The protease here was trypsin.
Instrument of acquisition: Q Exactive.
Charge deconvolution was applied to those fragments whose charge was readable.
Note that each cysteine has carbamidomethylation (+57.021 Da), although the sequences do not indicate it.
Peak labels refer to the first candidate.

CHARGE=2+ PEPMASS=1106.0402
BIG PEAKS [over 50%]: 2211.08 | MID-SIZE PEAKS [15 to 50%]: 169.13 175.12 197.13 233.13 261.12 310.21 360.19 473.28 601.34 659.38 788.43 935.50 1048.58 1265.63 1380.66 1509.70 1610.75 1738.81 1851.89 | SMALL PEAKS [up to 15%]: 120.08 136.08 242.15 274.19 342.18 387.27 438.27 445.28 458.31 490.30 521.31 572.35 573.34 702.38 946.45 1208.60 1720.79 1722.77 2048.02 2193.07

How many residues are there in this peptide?
19 residues long.

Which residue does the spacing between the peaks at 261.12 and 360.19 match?
The spacing comes out at 99.07. That corresponds to valine (V), residue mass 99.07.

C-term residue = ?
R = arginine.

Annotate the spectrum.
Imm-F = 120.08, Imm-Y = 136.08, internal PV-CO = 169.13, y1+ = 175.12, internal PV = 197.13, a2+ = 233.13, internal LQ = 242.15, b2+ = 261.12, y2+ = 274.19, internal PVL = 310.21, b3-H2O+ = 342.18, b3+ = 360.19, y3+ = 387.27, internal PVLQ = 438.27, a4+ = 445.28, y4+ = 458.31, b4+ = 473.28, y5+ = 572.35, a5+ = 573.34, b5+ = 601.34, y6+ = 659.38, b6+ = 702.38, y7+ = 788.43, y8+ = 935.50, b8+ = 946.45, y9+ = 1048.58, y10+ = 1208.60, y11+ = 1265.63, y12+ = 1380.66, y13+ = 1509.70, y14+ = 1610.75, y15-H2O+ = 1720.79, y15+ = 1738.81, y16+ = 1851.89, y18+ = 2048.02, prec+ = 2211.08

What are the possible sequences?
YPVLQTEDGCIFESNAIVR
Reliability: 0.99